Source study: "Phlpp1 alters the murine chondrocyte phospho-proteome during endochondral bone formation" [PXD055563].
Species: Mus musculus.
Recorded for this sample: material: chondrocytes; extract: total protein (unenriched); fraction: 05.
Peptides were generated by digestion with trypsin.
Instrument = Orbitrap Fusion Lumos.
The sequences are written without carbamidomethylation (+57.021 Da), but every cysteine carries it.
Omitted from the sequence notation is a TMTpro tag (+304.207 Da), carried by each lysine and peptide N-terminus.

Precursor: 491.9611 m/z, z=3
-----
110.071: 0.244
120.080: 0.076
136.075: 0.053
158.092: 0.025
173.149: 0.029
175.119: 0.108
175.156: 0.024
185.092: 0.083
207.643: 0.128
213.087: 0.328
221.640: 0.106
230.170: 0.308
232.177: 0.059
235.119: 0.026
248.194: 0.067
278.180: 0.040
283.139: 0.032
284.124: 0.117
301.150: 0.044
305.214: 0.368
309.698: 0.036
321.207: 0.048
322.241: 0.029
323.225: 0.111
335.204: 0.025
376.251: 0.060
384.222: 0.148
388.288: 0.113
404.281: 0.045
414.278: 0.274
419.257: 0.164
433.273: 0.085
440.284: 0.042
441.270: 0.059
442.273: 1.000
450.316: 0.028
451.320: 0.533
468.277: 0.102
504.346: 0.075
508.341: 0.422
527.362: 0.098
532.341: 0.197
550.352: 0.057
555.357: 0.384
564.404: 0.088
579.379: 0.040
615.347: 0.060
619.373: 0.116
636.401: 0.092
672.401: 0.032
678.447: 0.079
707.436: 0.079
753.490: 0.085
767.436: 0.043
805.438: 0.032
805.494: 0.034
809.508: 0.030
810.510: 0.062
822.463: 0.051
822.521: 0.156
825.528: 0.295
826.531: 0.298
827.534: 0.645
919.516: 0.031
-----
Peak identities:
451.320	y1+
508.341	y2+
636.401	y3+
707.436	y4+
822.463	y5+
919.516	y6+
442.273	b1+
221.640	b1++
555.357	b2+
278.180	b2++
767.436	b4+
384.222	b4++
619.373	y3-NH3+
805.438	y5-NH3+
414.278	a1+
527.362	a2+
185.092	PD-CO internal
213.087	PD internal
284.124	PDA internal
110.071	imm(H)
305.214	cleaved tag
Candidates:
- HLPDAQGK - 99%
Molecular formula: C53[13C]14H110N14[15N]4O18; Calculated monoisotopic mass: 1472.8597 Da; Backbone bonds with an ion: 7 of 7; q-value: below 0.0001; Order not shown by the fragments: none